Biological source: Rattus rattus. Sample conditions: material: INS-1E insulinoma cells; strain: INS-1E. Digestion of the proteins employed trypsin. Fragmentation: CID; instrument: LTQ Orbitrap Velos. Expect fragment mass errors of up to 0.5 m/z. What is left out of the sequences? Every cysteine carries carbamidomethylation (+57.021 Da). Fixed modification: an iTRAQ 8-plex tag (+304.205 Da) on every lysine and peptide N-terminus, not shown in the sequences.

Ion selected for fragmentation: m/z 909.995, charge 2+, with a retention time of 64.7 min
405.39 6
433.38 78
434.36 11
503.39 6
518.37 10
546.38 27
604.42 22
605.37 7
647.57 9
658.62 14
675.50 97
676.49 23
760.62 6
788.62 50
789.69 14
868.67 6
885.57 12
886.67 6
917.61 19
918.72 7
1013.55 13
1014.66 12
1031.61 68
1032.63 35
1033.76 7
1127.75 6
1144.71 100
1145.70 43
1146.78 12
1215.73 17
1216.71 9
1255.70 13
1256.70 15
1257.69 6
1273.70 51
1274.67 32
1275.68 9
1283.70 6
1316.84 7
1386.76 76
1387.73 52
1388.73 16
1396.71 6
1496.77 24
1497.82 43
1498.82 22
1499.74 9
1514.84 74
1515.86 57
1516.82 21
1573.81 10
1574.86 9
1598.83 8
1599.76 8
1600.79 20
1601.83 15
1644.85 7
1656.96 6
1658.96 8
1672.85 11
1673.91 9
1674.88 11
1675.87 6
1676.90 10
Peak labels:
| m/z | ion |
|---|---|
| 503.39 | y4 |
| 604.42 | y5 +T |
| 1031.61 | y9 |
| 1144.71 | y10 +L |
| 1273.70 | y11 +E |
| 1386.76 | y12 +L |
| 433.38 | b1 +Q |
| 546.38 | b2 +L |
| 788.62 | b4 +EL |
| 917.61 | b5 +E |
| 1215.73 | b8 +NLA |
| 1316.84 | b9 +T |
| 1573.81 | b11 +QE |
| 1644.85 | b12 +A |
| 885.57 | y8-NH3 |
| 1255.70 | y11-H2O |
| 1256.70 | y11-NH3 |
| 405.39 | a1 |
| 518.37 | a2 |
| 647.57 | a3 |
| 760.62 | a4 |
| 675.50 | b3 or y6 |
| 1013.55 | y9-H2O or b6-H2O |
| 434.36 | b1 isotope |
| 605.37 | y5 isotope |
| 789.69 | b4 isotope |
| 886.67 | y8-NH3 isotope |
| 918.72 | b5 isotope |
| 1032.63 | y9 isotope |
| 1145.70 | y10 isotope |
| 1216.71 | b8 isotope |
| 1257.69 | y11-NH3 isotope |
| 1274.67 | y11 isotope |
| 1387.73 | y12 isotope |
| 1574.86 | b11 isotope |
Suggested sequence: QLELENLATQEAR
Confidence: 99%
Theoretical neutral mass: 1817.9790 Da | Share of listed intensity explained: 67% | Bonds covered: 9 of 12 | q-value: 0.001